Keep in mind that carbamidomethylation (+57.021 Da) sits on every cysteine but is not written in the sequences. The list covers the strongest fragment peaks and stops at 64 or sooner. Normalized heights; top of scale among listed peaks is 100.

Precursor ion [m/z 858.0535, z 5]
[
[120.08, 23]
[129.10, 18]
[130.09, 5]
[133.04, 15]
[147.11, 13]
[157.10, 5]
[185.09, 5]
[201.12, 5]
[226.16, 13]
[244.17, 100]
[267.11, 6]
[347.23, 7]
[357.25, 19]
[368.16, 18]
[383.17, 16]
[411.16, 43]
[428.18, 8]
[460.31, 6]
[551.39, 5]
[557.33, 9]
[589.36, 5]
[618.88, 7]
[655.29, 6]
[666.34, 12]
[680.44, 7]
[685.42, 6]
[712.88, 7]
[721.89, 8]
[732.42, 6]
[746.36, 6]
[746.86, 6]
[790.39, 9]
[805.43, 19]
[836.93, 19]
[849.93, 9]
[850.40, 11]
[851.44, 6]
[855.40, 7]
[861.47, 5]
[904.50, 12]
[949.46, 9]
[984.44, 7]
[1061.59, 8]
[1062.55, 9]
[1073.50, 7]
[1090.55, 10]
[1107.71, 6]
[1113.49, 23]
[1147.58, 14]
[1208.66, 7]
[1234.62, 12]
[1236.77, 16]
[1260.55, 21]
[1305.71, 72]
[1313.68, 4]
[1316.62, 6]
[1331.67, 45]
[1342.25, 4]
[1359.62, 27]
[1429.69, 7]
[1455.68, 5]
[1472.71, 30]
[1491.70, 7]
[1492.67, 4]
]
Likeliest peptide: KDTVIKPLLVEPEGLEKETTFNSLLCPSGGEVSEELSLK, probability 90%
PTMs: only the fixed ones; Formula: C189H313N45O65S; Theoretical neutral mass: 4285.2291 Da; Mass error: +0.5 ppm; Share of listed intensity explained: 31%; Bonds covered: 15 of 38; Protein's organism: Homo sapiens; Stretches of unproven order: K1-I5, P7-V10, P12-L25, G30-E31, S33-E34, S37-L38
Peak annotations: 120.08 (F immonium), 129.10 (y1-H2O), 130.09 (y1-NH3), 133.04 (C(cam) immonium), 147.11 (y1), 347.23 (y3), 428.18 (int(PSGGE)), 460.31 (y4), 557.33 (b5), 589.36 (y5), 618.88 (b11 2+), 666.34 (y13 2+), 685.42 (b6), 746.36 (y14 2+), 746.86 (y14 2+ isotope), 805.43 (y7), 904.50 (y8), 1090.55 (y10), 1107.71 (b10), 1147.58 (y11), 1234.62 (y12), 1331.67 (y13), 1491.70 (y14)

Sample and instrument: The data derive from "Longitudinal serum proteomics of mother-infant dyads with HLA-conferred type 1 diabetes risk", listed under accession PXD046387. Sample from Homo sapiens. Recorded for this sample: material: serum; clinical group: HLA-conferred type 1 diabetes risk. The proteins were cleaved with trypsin. Data were collected with HCD fragmentation on Q Exactive HF.